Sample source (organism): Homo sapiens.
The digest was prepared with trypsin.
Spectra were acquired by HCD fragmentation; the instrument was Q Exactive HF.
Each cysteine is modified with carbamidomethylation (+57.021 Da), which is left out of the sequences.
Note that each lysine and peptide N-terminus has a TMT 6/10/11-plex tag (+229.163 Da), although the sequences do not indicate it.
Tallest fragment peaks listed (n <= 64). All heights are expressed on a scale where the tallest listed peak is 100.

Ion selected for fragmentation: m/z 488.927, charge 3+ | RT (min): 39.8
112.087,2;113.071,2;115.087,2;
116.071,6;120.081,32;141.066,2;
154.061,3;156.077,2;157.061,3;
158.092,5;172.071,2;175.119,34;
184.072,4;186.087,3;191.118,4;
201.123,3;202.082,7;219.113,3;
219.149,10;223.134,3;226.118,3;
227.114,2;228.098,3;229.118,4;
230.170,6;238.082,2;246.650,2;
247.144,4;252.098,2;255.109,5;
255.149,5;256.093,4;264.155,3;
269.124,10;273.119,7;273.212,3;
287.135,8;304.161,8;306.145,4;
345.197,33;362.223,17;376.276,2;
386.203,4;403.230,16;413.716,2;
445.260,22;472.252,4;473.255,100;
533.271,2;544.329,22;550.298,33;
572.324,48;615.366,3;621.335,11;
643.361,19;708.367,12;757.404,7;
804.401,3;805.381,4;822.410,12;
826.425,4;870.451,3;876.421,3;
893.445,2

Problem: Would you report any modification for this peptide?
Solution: No modifications to list.

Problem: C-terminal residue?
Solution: The residue is arginine (R).

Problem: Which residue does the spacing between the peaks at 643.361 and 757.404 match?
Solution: The gap amounts to 114.043; the matching residue is asparagine (N) at residue mass 114.043.

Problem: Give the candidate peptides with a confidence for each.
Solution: DQVANSAFVER (confidence 0.99)

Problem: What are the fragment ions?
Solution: {"473.26": "b2", "572.32": "b3", "175.12": "y1", "345.20": "b1", "550.30": "y4", "120.08": "imm(F)", "445.26": "a2", "544.33": "a3", "643.36": "b4", "403.23": "y3", "822.41": "y7", "708.37": "y6", "621.34": "y5", "219.15": "int FV-CO", "304.16": "y2", "287.14": "y2-NH3", "757.40": "b5", "202.08": "int NS", "273.12": "int ANS", "230.17": "tag ion", "255.11": "int ANS-H2O", "158.09": "y1-NH3", "247.14": "int FV", "826.43": "b6-H2O", "805.38": "y7-NH3", "191.12": "int AF-CO", "386.20": "y3-NH3", "184.07": "int NS-H2O", "229.12": "int VE", "306.15": "int SAF", "186.09": "int AN", "219.11": "int AF", "201.12": "int VE-CO", "615.37": "a4", "876.42": "y8-NH3", "804.40": "y7-H2O", "533.27": "y4-NH3", "893.45": "y8", "112.09": "imm(R-NH3)"}

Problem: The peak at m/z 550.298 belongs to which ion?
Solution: mz=550.298; ion=y4; description=the last 4 residues (FVER), charge 1+

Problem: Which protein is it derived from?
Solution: Heat shock protein HSP 90-alpha (HSP90AA1, P07900), residues 500 to 510.

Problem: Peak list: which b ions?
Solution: b1, b2, b3, b4 and b5.